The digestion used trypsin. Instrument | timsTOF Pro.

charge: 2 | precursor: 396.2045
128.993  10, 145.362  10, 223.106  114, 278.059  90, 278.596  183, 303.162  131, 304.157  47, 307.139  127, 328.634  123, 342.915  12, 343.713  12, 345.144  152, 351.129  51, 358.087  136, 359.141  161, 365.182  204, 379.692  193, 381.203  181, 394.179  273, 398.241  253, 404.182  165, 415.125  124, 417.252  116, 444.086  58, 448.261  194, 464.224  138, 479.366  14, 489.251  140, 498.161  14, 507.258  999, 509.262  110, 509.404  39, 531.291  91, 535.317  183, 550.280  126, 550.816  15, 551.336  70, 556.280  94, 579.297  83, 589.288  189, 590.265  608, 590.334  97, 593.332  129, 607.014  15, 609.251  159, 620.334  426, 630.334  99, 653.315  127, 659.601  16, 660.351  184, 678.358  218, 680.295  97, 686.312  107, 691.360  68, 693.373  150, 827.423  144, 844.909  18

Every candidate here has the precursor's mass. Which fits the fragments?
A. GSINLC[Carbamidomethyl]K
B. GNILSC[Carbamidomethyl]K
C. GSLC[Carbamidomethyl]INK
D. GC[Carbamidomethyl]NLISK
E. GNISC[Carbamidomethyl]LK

B

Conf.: strong
Identified fragments: 307.139 y2; 394.179 y3; 398.241 b4; 489.251 y4-H2O; 507.258 y4; 620.334 y5